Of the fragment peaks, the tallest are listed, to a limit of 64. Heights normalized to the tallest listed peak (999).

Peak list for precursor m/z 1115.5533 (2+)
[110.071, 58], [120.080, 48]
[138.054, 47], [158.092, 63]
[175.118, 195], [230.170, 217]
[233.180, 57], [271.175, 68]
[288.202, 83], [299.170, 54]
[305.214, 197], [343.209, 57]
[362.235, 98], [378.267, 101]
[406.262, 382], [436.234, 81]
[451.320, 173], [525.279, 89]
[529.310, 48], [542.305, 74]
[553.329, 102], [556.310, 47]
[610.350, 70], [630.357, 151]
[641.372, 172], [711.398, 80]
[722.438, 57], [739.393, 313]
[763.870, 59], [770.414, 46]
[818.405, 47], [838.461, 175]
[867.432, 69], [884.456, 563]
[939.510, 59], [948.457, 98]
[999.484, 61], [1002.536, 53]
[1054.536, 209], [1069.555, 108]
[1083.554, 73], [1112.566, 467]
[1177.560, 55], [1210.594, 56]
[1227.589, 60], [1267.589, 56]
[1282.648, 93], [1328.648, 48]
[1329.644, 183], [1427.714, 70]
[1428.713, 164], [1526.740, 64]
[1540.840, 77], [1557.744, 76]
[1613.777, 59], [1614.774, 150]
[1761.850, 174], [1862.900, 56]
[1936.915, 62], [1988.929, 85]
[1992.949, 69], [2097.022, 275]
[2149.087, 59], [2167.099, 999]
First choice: (tmtpro)-TFGEVTDLDNEVNGM(ox)LR (firm)
Modifications: a TMTpro tag on the N-terminus and oxidation on M15
Elemental formula: C88[13C]7H153N23[15N]2O34S
Monoisotopic mass: 2229.0908 Da
Precursor mass error: +0.6 ppm
Explained intensity: 49%
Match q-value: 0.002
Protein's organism: Mus musculus
Stretches of unproven order: L8-D9, N10-M15
Peak labels: 884.456: y8-64; 1112.566: y10-64; 406.262: b1; 739.393: b4; 1054.536: b7; 305.214: intact tag; 175.118: y1; 838.461: b5; 641.372: y6-64; 553.329: b2; 378.267: a1; 948.457: y8; 1282.648: b9; 288.202: y2; 711.398: a4; 542.305: y5-64; 1083.554: parent-64^2; 610.350: b3; 1427.714: y13-64; 271.175: y2-17; 158.092: y1-17; 999.484: y9-64; 1227.589: y11-64; 939.510: b6; 1613.777: y15-64; 1328.648: y12-64; 120.080: imm(F); 770.414: y7-64

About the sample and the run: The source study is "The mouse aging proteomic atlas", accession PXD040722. The sample comes from Mus musculus. Experimental condition: strain: C57BL/6J; genotype: wild type; mixed in run: ages 6, 15, 24 and 30 months. The enzyme used for digestion was trypsin. Measurements were performed with Orbitrap Fusion Lumos as the instrument.